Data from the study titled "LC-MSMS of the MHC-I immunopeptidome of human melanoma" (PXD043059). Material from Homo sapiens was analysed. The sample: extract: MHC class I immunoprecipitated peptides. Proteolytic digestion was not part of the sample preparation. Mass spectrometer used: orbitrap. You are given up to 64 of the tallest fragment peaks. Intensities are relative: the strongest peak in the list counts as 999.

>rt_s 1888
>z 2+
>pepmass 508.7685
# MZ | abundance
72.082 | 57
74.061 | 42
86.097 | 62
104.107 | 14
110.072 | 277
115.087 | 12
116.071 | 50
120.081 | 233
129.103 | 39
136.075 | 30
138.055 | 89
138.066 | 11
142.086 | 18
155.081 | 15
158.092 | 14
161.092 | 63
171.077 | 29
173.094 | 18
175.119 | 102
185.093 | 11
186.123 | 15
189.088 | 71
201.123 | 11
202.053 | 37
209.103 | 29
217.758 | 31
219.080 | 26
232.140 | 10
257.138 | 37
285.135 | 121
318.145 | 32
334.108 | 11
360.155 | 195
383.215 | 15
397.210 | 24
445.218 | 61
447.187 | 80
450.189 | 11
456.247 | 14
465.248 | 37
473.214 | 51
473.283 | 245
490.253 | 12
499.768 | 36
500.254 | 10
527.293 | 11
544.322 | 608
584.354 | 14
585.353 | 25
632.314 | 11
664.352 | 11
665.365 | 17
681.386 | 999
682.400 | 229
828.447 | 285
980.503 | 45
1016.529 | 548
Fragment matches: 175.119 is y1 +R, 473.283 is y4 +GQL, 544.322 is y5 +A, 681.386 is y6 +H, 828.447 is y7 +F, 465.248 is y8++ +T, 189.088 is b2 +ST, 473.214 is b4 +FH, 158.092 is y1-NH3, 527.293 is y5-NH3, 664.352 is y6-NH3, 456.247 is y8-H2O++, 171.077 is b2-H2O, 318.145 is b3-H2O, 161.092 is a2, 445.218 is a4, 499.768 is precursor-H2O++, 500.254 is precursor-NH3++, 1016.529 is precursor, 209.103 is int. HA, 257.138 is int. FH-CO, 285.135 is int. FH, 74.061 is imm. T, 86.097 is imm. L/I, 110.072 is imm. H, 120.081 is imm. F
Interpretation: STFHAGQLR
Confidence in the match: confident
Mods: none | Calculated monoisotopic mass: 1015.5199 Da | Intensity explained: 77% | Backbone bonds with an ion: 6 of 8 | Protein's organism: Homo sapiens | Precursor neutral mass: 1015.522 Da